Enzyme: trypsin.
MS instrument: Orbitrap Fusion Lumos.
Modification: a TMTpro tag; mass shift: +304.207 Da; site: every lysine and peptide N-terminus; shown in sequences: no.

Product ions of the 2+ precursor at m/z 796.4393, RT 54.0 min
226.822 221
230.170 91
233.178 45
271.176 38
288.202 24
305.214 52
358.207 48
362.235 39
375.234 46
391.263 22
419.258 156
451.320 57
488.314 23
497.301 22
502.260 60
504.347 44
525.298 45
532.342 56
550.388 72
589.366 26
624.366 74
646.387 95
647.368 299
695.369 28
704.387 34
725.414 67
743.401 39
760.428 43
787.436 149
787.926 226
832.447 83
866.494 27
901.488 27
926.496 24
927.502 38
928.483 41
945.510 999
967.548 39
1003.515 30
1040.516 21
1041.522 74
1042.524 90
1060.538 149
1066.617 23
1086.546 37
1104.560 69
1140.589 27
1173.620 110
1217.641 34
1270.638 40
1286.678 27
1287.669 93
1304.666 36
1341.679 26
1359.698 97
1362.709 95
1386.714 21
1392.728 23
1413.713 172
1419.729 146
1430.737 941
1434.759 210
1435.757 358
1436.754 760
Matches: {"NLN(deam)GQNGTISLR": "very high, 99%"}
Formula: C60[13C]7H115N19[15N]2O23
Monoisotopic mass: 1590.8650 Da
Precursor error: -0.6 ppm
Matched intensity: 43%
Measured neutral mass: 1590.864 Da
Order taken from the database: L11-R12
Peak identities:
271.18,y2-NH3
288.20,y2
305.21,intact tag
358.21,y3-NH3
375.23,y3
391.26,a1
419.26,b1
488.31,y4
504.35,a2
532.34,b2
589.37,y5
646.39,y6
647.37,b3
704.39,b4
743.40,y7-NH3
760.43,y7
787.44,parent-H2O++
787.93,parent-NH3++
832.45,b5
927.50,y9-H2O
928.48,b6-H2O
945.51,y9
1003.52,b7
1042.52,y10-H2O
1060.54,y10
1086.55,b8-H2O
1104.56,b8
1173.62,y11
1217.64,b9
1304.67,b10